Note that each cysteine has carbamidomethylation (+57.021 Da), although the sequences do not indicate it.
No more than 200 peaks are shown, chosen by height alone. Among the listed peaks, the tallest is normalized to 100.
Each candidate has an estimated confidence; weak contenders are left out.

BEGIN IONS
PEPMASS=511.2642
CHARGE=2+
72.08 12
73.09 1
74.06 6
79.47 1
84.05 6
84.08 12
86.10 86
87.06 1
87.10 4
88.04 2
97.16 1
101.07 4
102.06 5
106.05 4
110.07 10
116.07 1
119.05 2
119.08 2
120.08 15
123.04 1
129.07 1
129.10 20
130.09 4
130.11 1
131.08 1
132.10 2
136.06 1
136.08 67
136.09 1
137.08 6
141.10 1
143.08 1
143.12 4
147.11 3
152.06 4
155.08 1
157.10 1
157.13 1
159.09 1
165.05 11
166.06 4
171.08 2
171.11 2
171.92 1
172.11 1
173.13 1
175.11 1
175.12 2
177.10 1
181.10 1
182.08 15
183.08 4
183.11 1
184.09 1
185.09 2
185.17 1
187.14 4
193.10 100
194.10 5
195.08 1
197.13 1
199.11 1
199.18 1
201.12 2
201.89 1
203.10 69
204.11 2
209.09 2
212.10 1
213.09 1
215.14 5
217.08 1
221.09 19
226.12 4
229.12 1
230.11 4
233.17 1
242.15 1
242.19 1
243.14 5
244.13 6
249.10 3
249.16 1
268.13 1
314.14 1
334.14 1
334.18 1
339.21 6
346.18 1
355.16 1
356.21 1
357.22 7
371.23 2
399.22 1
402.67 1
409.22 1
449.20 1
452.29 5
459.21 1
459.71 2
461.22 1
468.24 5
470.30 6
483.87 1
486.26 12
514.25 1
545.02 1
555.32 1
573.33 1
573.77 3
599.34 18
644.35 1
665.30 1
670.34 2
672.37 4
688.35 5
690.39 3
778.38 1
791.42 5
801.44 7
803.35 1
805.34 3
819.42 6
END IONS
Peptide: GYLDKLEPS, 99%
Elemental formula: C46H72N10O16
Calculated mass: 1020.5128 Da
Error: +1.0 ppm
Bond coverage: 6 of 8
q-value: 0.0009
Cleavage: one end was not made by the enzyme
Assignments: 84.05 (immonium E-H2O) | 84.08 (immonium K-NH3) | 86.10 (immonium L/I) | 87.10 (immonium L/I iso1) | 88.04 (y1-H2O) | 102.06 (immonium E) | 106.05 (y1) | 136.08 (immonium Y) | 137.08 (immonium Y iso1) | 185.09 (y2-H2O) | 193.10 (a2) | 194.10 (a2 iso1) | 201.12 (int(LD-CO)) | 203.10 (y2) | 204.11 (y2 iso1) | 215.14 (int(LE-CO)) | 221.09 (b2) | 229.12 (int(LD)) | 242.19 (int(KL)) | 243.14 (int(LE)) | 244.13 (int(DK)) | 314.14 (y3-H2O) | 334.18 (b3) | 357.22 (int(LDK)) | 371.23 (int(KLE)) | 449.20 (b4) | 470.30 (int(LDKL)) | 486.26 (int(DKLE)) | 555.32 (y5-H2O) | 573.33 (y5) | 670.34 (y6-H2O) | 672.37 (b6-H2O) | 688.35 (y6) | 690.39 (b6) | 801.44 (y7) | 819.42 (b7)

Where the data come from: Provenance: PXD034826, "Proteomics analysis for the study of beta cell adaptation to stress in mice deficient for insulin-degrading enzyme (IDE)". Sample organism: Mus musculus. Experimental condition: strain: NOD; material: pancreatic islets. The digestion used trypsin. Which instrument? timsTOF. Fragment m/z values are singly charged equivalents where a charge could be assigned, and as recorded otherwise.